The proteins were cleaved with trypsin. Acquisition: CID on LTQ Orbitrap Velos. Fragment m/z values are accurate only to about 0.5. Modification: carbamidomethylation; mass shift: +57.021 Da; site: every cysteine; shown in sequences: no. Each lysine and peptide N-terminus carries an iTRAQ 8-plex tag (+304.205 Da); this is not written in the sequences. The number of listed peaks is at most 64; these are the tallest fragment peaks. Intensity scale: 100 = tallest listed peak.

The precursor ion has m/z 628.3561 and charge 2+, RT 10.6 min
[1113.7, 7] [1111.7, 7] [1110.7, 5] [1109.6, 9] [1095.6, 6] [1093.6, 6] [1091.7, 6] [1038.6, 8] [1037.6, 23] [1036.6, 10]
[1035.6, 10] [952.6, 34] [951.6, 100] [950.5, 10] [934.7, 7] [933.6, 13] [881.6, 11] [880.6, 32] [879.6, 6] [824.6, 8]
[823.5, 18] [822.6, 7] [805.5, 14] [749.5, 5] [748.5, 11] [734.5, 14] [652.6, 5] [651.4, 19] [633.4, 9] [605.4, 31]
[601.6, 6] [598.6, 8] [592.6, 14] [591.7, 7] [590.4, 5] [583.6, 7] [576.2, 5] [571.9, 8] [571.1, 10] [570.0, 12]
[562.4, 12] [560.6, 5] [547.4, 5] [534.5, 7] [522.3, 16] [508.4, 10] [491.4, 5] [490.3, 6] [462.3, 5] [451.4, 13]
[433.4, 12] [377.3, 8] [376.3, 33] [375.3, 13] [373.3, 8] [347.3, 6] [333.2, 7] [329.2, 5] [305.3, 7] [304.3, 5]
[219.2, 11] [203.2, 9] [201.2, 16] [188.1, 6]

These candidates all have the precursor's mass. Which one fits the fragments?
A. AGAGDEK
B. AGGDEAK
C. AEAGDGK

AGGDEAK, candidate B.

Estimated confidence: near certain
Explained peaks:
b(1)+	376.3
y(6)+	880.6
b(4)+	605.4
y(3)+	651.4
y(5)+	823.5
y(2)+	522.3
b(5)+	734.5
b(6)+	805.5
y(1)+	451.4
b(2)+	433.4
y(4)-H2O+	748.5
y(6)+ isotope	881.6
y(3)-H2O+	633.4
b(1)+ isotope	377.3
y(5)+ isotope	824.6
b(3)+	490.3
y(3)+ isotope	652.6
a(3)+	462.3